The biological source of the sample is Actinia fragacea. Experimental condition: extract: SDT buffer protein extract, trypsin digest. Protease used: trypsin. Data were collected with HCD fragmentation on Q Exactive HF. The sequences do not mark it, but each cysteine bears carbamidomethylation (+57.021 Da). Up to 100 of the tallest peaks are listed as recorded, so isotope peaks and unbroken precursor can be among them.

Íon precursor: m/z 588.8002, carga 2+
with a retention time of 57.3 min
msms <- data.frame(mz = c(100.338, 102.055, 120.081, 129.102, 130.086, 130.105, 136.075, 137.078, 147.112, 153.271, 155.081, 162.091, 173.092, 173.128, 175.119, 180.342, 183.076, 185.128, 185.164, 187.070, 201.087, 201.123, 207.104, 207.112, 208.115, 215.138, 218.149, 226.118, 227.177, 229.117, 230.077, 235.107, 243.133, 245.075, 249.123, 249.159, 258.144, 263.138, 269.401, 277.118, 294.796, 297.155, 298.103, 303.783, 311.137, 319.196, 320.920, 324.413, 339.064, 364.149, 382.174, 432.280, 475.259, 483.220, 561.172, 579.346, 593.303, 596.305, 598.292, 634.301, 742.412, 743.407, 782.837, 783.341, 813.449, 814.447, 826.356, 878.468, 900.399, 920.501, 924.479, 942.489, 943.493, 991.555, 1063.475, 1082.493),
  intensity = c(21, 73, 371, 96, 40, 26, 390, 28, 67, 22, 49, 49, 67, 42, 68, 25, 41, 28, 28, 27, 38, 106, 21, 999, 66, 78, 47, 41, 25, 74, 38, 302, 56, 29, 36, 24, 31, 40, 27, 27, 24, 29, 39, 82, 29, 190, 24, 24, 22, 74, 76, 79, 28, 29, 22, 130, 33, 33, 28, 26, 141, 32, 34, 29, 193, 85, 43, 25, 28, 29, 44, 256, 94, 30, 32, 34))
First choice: SFEAYFLTAK
Estimated confidence: 0.99
Calculated mass: 1175.5863 Da; Intensity explained: 75%; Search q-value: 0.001; Measured neutral mass: 1175.586 Da; Termini: one end was not made by the enzyme; Residues the ladder does not order: S1-F2
Matched peaks: 207.11 a2, 136.08 Imm-Y, 120.08 Imm-F, 235.11 b2, 942.49 y8, 813.45 y7, 319.20 y3, 742.41 y6, 579.35 y5, 201.12 y2-NH3, 129.10 y1-H2O, 943.49 y8+i, 814.45 y7+i, 432.28 y4, 215.14 int(LT), 382.17 int(AYF), 364.15 b3, 102.06 Imm-E, 147.11 y1, 173.09 int(TA), 208.12 a2+i, 155.08 int(TA-H2O), 218.15 y2, 924.48 y8-H2O, 183.08 int(EA-H2O), 130.09 y1-NH3, 201.09 int(EA), 249.12 int(FE-CO), 311.14 int(YF), 137.08 Imm-Y+i, 277.12 int(FE), 130.11 y1-H2O+i